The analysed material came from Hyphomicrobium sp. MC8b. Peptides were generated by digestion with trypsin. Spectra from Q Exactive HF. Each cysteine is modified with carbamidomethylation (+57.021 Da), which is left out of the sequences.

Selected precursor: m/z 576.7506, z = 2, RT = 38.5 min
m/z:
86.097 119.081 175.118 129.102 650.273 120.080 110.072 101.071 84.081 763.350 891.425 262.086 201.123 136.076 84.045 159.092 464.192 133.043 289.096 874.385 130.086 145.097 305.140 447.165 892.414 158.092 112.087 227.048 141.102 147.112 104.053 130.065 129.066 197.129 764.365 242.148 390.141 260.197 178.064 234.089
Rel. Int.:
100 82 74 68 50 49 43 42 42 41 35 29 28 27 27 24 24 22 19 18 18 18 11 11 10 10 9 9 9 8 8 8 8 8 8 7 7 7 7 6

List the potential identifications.
1. TCQLWCER - near certain, 99%

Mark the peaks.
{"E-H2O immonium": 84.045, "L/I immonium": 86.097, "Q immonium": 101.071, "R-NH3 immonium": 112.087, "C(cam) immonium": 133.043, "y1-NH3": 158.092, "W immonium": 159.092, "y1": 175.118, "a2": 234.089, "QL internal": 242.148, "b2": 262.086, "CQ internal": 289.096, "b3": 390.141, "y3-NH3": 447.165, "y3": 464.192, "y4": 650.273, "y5": 763.350, "y6-NH3": 874.385, "y6": 891.425}

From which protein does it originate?
Cyclopropane-fatty-acyl-phospholipid synthase (SAMN04488557_4119, A0A1I7NWW7, Hyphomicrobium facile), residues 370 to 377; it is shared, with other genes numbering 1.

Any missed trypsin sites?
Missed sites: 0.

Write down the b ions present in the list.
b2 and b3.